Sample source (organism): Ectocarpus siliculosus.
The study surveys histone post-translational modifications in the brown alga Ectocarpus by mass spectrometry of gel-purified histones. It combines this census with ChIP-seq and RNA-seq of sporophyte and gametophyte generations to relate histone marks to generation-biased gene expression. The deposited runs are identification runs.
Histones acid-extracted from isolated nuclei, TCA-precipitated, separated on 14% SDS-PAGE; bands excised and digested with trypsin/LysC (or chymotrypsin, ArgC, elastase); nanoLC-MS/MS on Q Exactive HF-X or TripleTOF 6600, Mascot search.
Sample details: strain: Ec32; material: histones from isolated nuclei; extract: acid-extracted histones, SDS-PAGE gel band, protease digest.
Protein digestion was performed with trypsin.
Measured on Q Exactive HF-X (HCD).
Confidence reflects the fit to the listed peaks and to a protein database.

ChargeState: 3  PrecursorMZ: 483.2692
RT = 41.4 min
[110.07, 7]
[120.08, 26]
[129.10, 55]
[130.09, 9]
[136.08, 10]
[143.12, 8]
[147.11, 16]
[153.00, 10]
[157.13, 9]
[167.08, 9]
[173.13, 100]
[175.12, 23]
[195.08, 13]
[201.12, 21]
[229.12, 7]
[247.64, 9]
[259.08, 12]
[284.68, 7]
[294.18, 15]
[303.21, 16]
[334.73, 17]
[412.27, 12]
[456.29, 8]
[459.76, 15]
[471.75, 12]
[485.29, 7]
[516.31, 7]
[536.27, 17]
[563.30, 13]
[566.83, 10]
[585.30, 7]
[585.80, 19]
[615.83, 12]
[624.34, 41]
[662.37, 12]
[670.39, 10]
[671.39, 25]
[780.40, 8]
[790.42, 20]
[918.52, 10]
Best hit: SLDTIKQVMEKR
Match confidence: 99%
Theoretical neutral mass: 1446.7864 Da | Precursor error: -0.5 ppm | Cleavages seen: 9 of 11 | Protein: Small ribosomal subunit protein uS5c (rps5, D1J736) | Residues whose order the peaks leave open: S1-L2, M9-E10
Fragment assignments:
* 173.13 = a2
* 624.34 = y10 2+
* 175.12 = y1
* 201.12 = b2
* 790.42 = y6
* 303.21 = y2
* 459.76 = y7 2+
* 563.30 = y4
* 615.83 = y10-NH3 2+
* 662.37 = y5
* 918.52 = y7
* 566.83 = y9 2+
* 229.12 = int. LD
* 516.31 = y8 2+